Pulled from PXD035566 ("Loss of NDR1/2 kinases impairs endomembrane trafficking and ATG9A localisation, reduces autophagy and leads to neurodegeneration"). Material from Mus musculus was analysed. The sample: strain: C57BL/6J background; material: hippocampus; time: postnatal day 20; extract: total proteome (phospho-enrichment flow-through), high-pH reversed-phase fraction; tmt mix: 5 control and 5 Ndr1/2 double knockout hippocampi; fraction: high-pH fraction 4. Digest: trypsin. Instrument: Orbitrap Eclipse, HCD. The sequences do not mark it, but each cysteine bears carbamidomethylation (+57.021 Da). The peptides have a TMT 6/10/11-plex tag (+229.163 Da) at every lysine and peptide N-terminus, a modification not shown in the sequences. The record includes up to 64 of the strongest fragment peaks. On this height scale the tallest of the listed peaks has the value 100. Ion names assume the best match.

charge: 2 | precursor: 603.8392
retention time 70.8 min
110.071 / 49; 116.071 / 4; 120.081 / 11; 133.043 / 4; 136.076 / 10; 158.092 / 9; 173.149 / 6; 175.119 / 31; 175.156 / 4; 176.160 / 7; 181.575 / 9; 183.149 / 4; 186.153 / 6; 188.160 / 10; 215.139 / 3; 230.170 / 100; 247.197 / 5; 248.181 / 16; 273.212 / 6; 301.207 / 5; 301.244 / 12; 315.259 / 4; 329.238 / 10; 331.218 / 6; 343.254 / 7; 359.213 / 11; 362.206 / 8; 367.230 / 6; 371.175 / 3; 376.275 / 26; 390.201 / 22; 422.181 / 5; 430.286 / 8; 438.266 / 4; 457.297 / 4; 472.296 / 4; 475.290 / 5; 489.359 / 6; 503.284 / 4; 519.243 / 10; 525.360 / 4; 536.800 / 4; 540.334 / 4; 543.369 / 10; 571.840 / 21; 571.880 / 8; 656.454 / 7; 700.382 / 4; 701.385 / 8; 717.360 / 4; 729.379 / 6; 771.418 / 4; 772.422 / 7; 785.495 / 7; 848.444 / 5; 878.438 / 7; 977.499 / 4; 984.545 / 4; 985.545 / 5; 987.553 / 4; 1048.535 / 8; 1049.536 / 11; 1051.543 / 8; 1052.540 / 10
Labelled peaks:
| m/z | ion |
|---|---|
| 175.119 | y1 +R |
| 422.181 | y3 +CS |
| 878.438 | y7 |
| 329.238 | b1 +V |
| 430.286 | b2 +T |
| 543.369 | b3 +L |
| 656.454 | b4 +L |
| 785.495 | b5 +E |
| 158.092 | y1-NH3 |
| 525.360 | b3-H2O |
| 301.244 | a1 |
| 133.043 | immonium C(cam) |
| 230.170 | cleaved tag |
Putative IDs:
  VTLLECSR, high, 99%
PTMs: only the fixed ones
Molecular formula: C48[13C]4H92N13[15N]O16S
Taxon: Mus musculus
Order not fixed by the main ion series: C6-S7